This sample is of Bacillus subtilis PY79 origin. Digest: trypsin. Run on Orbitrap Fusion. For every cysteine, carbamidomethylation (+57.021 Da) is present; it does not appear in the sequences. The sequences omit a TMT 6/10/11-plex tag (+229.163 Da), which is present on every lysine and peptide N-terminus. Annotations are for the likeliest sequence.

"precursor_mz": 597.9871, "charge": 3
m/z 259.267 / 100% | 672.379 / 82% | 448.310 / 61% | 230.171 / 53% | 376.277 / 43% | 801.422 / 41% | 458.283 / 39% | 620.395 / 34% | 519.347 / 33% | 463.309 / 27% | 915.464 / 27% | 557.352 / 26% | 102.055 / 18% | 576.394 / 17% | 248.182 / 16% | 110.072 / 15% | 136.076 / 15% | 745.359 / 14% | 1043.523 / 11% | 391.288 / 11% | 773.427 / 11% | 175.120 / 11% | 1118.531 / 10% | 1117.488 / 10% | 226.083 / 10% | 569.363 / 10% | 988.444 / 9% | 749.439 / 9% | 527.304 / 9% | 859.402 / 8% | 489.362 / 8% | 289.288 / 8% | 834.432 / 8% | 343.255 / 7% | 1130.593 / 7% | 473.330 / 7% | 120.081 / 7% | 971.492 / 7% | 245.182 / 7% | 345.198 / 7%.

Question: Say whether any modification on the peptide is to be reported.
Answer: Yep: deamidation on N1.

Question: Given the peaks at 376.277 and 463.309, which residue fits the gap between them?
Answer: Gap of 87.032 observed, consistent with residue mass 87.032 for serine (S).

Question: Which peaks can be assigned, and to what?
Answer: 376.28 y1 | 463.31 y2 | 576.39 y3 | 345.20 b1 | 745.36 b5 | 859.40 b6 | 988.44 b7 | 1117.49 b8 | 102.06 E immonium | 230.17 cleaved tag

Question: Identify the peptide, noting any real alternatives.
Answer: N(+0.98)EGVDNEEVISK [0.99]

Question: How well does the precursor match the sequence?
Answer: The calculated m/z is 597.9841, so the error is +5.1 ppm.

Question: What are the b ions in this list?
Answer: b1, b5, b6, b7 and b8.